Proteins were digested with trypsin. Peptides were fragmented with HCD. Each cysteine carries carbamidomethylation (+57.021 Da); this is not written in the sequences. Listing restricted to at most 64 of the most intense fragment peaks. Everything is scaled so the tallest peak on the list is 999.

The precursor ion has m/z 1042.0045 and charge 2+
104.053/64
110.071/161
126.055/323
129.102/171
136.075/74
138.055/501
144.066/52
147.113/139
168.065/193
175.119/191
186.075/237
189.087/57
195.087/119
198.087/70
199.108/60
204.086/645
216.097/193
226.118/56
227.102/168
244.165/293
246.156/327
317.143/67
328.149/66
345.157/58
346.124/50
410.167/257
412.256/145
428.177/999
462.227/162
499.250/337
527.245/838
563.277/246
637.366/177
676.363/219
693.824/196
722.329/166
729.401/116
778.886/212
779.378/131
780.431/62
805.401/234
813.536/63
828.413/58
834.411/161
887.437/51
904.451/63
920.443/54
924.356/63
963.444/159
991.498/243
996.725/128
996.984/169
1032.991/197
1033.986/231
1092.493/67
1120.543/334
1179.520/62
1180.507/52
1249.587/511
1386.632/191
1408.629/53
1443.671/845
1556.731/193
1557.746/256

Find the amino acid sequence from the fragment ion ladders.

Precursor neutral mass is 2081.994 Da (m/z 1042.0045, charge state 2+).

y ladder, read from the C-terminal end, beginning with water plus a proton (19.018):
y1 175.119: +156.101 = R
y2 246.156: +71.037 = A
y4 462.227: +216.071 = a mass that would fit D + T, or E + S
y5 563.277: +101.050 = T
y6 676.363: +113.086 = L/I
y7 805.401: +129.038 = E
y? 991.498: +186.097 = a mass that would fit W, or S + V
y? 1120.543: +129.045 = E
y? 1249.587: +129.044 = E
y? 1386.632: +137.045 = H
y? 1443.671: +57.039 = G
Whole peptide (MH+) minus the last y ion: 639.33 = a stretch of undetermined residues

b ladder, starting at 1.007 for a proton, read from the N-terminus:
b? 428.177: +427.170 = a stretch of undetermined residues
b? 527.245: +99.068 = V
b? 834.411: +307.166 = a stretch of undetermined residues
b? 963.444: +129.033 = E
b? 1092.493: +129.049 = E
b? 1179.520: +87.027 = S

Between the cleavages of b 527.245 and y 1443.671, by the precursor mass: 113.09 = L/I
Between the cleavages of b 1179.520 and y 805.401, by the precursor mass: 99.09 = V

These steps get as far as [427.170]VLGHEESVELT[216.071]AR, leaving the gaps open. Read L as L or I.

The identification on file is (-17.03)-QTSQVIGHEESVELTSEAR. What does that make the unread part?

Gap 427.170 -> (-17.03)-QTSQ (427.170)
Gap 216.071 -> SE (216.075)
Peptide mass: 2081.987 Da (calculated).

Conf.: 99%
Peak annotations: imm(H) at 110.071 | y1 at 175.119 | int(TS) at 189.087 | int(GH) at 195.087 | int(SQ-H2O) at 198.087 | int(SQ) at 216.097 | y2 at 246.156 | int(TSQ) at 317.143 | int(EES) at 346.124 | b4-H2O at 410.167 | b4 at 428.177 | y4 at 462.227 | a5 at 499.250 | b5 at 527.245 | y5 at 563.277 | y6 at 676.363 | y12++ at 693.824 | y13++ at 722.329 | y14++ at 778.886 | y7 at 805.401 | y15++ at 828.413 | b8 at 834.411 | y8-NH3 at 887.437 | b9 at 963.444 | y9 at 991.498 | prec-H2O++ at 1032.991 | b10 at 1092.493 | y10 at 1120.543 | b11 at 1179.520 | y11 at 1249.587 | y12 at 1386.632 | y13 at 1443.671 | y14 at 1556.731 | y14 13C at 1557.746